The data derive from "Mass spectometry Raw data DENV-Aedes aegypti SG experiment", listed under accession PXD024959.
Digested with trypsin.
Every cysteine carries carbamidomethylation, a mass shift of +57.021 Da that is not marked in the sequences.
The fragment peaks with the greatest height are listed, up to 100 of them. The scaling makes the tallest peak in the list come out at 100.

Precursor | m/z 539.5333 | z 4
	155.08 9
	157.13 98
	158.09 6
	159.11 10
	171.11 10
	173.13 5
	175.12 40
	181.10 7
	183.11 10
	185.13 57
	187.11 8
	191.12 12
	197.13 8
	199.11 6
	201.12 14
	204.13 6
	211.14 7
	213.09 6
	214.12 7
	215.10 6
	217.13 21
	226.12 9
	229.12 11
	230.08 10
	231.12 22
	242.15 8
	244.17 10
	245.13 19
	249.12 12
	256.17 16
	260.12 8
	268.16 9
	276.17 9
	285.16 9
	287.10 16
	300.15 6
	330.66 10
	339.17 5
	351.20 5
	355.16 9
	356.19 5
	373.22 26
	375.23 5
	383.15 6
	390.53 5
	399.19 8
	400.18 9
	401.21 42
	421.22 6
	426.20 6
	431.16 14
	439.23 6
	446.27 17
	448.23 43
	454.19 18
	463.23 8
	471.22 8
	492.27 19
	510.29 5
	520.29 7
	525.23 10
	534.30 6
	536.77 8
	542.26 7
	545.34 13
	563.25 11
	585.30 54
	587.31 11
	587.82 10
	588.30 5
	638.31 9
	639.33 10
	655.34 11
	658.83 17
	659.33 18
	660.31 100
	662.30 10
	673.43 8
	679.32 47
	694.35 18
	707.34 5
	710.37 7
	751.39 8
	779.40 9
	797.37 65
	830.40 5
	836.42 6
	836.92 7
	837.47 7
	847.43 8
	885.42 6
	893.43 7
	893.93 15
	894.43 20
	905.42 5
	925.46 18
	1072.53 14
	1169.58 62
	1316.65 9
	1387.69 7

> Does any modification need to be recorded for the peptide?
No modification to report.

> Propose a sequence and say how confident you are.
IAAIDNGLAFPFKHPDSWR (99%)

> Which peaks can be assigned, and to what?
y1+ 175.12
y3+ 448.23
y4+ 563.25
y5+ 660.31
y5++ 330.66
y6+ 797.37
y6++ 399.19
y7+ 925.46
y7++ 463.23
y8+ 1072.53
y8++ 536.77
y9+ 1169.58
y9++ 585.30
y9+++ 390.53
y10+ 1316.65
y10++ 658.83
y11+ 1387.69
y11++ 694.35
y13++ 779.40
y14++ 836.42
y15++ 893.93
b2+ 185.13
b3+ 256.17
b7+ 655.34
y1-NH3+ 158.09
y15-NH3++ 885.42
b8-NH3+ 751.39
a2+ 157.13
internal GL 171.11
internal ID-CO 201.12
internal PD 213.09
internal FP-CO 217.13
internal ID 229.12
internal DN 230.08
internal GLA 242.15
internal FP 245.13
internal FK 276.17
internal NGL 285.16
internal DNG 287.10
internal AID 300.15
internal NGLA 356.19
internal PFK 373.22
internal IDNG 400.18
internal FPFK 520.29
y10++ M+1 659.33
y14++ M+1 836.92
y15++ M+1 894.43